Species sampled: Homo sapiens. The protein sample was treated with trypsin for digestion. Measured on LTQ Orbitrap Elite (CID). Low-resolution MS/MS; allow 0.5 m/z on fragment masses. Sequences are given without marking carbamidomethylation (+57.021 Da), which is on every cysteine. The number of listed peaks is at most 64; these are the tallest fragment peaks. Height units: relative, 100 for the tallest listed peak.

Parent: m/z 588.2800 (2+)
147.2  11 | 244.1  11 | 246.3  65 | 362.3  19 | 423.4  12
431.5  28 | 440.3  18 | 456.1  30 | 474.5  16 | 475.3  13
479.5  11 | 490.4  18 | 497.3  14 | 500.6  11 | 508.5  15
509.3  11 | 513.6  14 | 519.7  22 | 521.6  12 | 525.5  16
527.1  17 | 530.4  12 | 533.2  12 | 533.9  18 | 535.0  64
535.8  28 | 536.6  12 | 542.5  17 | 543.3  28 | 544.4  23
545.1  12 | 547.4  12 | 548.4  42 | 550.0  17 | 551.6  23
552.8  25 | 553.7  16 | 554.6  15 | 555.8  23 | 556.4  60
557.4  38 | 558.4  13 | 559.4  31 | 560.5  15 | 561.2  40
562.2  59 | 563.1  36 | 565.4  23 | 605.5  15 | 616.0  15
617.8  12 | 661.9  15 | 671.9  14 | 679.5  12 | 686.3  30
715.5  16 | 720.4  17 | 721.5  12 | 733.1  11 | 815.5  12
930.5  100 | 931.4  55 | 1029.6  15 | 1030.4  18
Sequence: RALDDDEDVK
Posterior probability: 99%
Molecular formula: C47H78N14O21 | Calculated monoisotopic mass: 1174.5466 Da | Explained intensity: 25% | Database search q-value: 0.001 | Protein match: DNA excision repair protein ERCC-5 (ERCC5, P28715) | Location: 393-402 | Order not fixed by the main ion series: R1-D4
Marked peaks: 147.2 = y1; 246.3 = y2; 456.1 = b4; 490.4 = y4; 605.5 = y5; 686.3 = b6; 720.4 = y6; 815.5 = b7; 930.5 = b8; 931.4 = b8 isotope; 1029.6 = b9